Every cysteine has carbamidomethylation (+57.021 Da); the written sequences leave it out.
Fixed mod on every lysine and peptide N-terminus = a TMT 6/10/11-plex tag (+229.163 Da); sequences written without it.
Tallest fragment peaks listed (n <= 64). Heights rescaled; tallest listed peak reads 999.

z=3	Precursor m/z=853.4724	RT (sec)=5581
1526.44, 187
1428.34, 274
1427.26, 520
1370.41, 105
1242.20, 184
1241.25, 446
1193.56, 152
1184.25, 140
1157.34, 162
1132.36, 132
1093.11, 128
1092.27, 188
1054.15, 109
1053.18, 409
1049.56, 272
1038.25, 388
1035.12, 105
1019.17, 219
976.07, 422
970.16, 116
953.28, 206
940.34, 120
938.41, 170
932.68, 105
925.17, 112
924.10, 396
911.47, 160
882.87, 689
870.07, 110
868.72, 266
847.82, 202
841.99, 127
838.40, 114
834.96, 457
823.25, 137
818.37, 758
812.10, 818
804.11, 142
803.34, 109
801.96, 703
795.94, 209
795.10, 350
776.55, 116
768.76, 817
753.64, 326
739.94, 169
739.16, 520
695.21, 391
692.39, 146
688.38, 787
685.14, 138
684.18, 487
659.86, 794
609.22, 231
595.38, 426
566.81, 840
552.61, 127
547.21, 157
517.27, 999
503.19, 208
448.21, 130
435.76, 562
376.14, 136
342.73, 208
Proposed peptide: VGQGVSLVYYQQALQGDFK 0.90
PTMs: only the fixed ones
Theoretical neutral mass: 2557.3946 Da
Error: +0.3 ppm
Matched intensity: 16%
Bonds covered: 6 of 18
Taxon: Mus musculus
Neutral mass: 2557.395 Da
Order not shown by the fragments: V1-Y9, Y10-Q12, G16-F18
What each peak is:
- 566.81: b9²⁺
- 812.10: b13²⁺
- 695.21: y4
- 868.72: b14²⁺
- 847.82: precursor-H2O³⁺
- 1092.27: b18²⁺
- 823.25: y5
- 376.14: y1
- 776.55: b12²⁺
- 932.68: b15²⁺

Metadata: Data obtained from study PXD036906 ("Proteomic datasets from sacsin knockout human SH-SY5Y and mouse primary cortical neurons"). The sample comes from Mus musculus. Enzyme: trypsin. Peptides were fragmented with CID. Expect fragment mass errors of up to 0.5 m/z.